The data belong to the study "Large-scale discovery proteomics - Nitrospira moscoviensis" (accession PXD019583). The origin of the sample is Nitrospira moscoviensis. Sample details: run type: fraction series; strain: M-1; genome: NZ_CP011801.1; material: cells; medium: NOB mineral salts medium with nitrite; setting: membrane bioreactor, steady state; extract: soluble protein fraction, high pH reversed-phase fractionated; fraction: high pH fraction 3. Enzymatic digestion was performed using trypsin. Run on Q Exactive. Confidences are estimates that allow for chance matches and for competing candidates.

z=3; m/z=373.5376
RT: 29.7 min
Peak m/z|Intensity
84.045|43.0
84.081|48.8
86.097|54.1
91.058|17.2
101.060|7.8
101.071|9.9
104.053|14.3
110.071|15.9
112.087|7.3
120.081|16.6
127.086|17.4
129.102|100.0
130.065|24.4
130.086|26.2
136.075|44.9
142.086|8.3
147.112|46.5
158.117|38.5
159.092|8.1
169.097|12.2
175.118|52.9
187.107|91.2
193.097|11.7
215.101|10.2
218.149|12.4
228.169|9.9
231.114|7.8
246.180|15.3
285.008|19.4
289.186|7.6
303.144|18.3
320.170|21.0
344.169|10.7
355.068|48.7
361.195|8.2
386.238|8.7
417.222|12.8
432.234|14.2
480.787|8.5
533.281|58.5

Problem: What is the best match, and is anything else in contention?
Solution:
* YRPPEMVVK	near certain, 98%

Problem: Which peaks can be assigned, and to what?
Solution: 84.045 Imm-E-H2O, 84.081 Imm-K-NH3, 104.053 Imm-M, 112.087 Imm-R-NH3, 129.102 y1-H2O, 130.086 y1-NH3, 136.075 Imm-Y, 147.112 y1, 228.169 y2-H2O, 246.180 y2, 303.144 b2-NH3, 320.170 b2, 417.222 b3